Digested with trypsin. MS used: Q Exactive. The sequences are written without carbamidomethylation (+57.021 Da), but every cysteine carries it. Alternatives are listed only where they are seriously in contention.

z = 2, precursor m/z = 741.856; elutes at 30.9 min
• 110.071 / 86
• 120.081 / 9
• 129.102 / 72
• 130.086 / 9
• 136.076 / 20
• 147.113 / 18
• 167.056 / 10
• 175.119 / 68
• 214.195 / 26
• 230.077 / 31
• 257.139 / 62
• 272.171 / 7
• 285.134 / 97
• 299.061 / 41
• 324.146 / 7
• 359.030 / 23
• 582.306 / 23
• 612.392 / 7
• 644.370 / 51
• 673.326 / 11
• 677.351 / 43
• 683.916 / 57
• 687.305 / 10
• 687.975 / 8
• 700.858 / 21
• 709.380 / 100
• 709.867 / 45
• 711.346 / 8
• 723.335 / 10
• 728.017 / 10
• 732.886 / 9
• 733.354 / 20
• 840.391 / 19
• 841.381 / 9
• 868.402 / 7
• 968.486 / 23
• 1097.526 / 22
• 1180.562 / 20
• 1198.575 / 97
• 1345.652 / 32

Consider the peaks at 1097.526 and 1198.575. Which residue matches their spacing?
For a gap of 101.049, the match is threonine (T), with residue mass 101.048.

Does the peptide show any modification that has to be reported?
None.

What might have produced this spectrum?
HFTEKEEYMIR (prob. 99%)

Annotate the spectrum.
| m/z | ion |
|---|---|
| 110.07 | imm(H) |
| 120.08 | imm(F) |
| 136.08 | imm(Y) |
| 175.12 | y1 |
| 257.14 | a2 |
| 285.13 | b2 |
| 582.31 | y4 |
| 673.33 | y10++ |
| 711.35 | y5 |
| 840.39 | y6 |
| 968.49 | y7 |
| 1097.53 | y8 |
| 1180.56 | y9-H2O |
| 1198.58 | y9 |
| 1345.65 | y10 |

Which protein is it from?
Metalloendopeptidase (DPMN_132826, A0A9D4FVU7), residues 144 to 154.

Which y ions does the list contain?
y1, y4, y5, y6, y7, y8, y9 and y10.